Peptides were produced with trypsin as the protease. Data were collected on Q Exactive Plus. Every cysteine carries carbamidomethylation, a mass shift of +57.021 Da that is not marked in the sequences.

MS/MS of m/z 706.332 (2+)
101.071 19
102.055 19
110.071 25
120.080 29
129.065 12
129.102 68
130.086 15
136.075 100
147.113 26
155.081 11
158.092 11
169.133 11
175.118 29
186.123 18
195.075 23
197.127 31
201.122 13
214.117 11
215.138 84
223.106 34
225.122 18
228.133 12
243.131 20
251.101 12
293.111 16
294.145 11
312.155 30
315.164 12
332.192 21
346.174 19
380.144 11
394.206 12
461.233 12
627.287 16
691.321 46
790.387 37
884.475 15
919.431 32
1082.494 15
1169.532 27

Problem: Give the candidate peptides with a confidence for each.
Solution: ELSYEVTEENAK
Match confidence: 99%

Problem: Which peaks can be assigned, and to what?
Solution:
147.113  y1
332.192  y3
461.233  y4
691.321  y6
790.387  y7
919.431  y8
1082.494  y9
1169.532  y10
243.131  b2
129.102  y1-H2O
130.086  y1-NH3
201.122  y2-NH3
315.164  y3-NH3
225.122  b2-H2O
312.155  b3-H2O
102.055  a1
215.138  a2
223.106  int. SY-CO
251.101  int. SY
293.111  int. YE
380.144  int. SYE
136.075  immonium Y